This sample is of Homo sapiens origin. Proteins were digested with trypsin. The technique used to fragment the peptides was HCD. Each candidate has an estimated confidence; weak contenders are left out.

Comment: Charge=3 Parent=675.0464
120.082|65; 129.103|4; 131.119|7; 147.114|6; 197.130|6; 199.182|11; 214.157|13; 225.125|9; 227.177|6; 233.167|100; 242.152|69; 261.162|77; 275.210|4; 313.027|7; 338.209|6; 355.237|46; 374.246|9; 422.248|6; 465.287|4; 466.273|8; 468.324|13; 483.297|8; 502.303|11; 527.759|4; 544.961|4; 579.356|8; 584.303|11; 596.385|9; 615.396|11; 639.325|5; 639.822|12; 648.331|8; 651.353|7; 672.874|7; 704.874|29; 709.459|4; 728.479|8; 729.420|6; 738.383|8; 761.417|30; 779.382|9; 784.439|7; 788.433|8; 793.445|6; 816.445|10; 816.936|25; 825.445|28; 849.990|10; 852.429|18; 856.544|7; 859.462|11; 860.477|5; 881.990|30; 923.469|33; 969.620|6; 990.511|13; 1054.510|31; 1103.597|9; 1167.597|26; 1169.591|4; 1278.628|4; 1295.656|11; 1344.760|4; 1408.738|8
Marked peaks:
ion	m/z
y1 +K	147.114
y2 +K	275.210
y3 +M(+15.99)	422.248
y5 +TQ	651.353
y6 +S	738.383
y7 +N	852.429
y8 +A	923.469
y9 +M	1054.510
y9^2+	527.759
y10 +L	1167.597
y10^2+	584.303
y11 +Q	1295.656
y11^2+	648.331
y12 +L	1408.738
y12^2+	704.874
y13^2+ +I	761.417
y14^2+ +Q	825.445
y15^2+ +I	881.990
b2 +FL	261.162
b3 +I	374.246
b4 +Q	502.303
b5 +I	615.396
b6 +L	728.479
b7 +Q	856.544
b8 +L	969.620
y1-18	129.103
y7-64	788.433
y9-64	990.511
y10-64	1103.597
y11-17	1278.628
y11-18^2+	639.325
y11-17^2+	639.822
y12-64^2+	672.874
y13-64^2+	729.420
y14-64^2+	793.445
y14-18^2+	816.445
y14-17^2+	816.936
y15-64^2+	849.990
a2	233.167
internal-LI-28	199.182
internal-IQ-28	214.157
internal-LI	227.177
internal-IQ	242.152
internal-LIQ	355.237
internal-LIQI	468.324
internal-QILQ	483.297
imm(F)	120.082
Matches: {"FLIQILQLMANSTQM(+15.99)KK": 0.99}
PTMs: oxidation on M15; Formula: C90H155N23O25S2; Monoisotopic mass: 2022.1006 Da; Backbone bonds with an ion: 14 of 16; Species: Homo sapiens; Measured neutral mass: 2022.117 Da; Order taken from the database: F1-L2, T13-Q14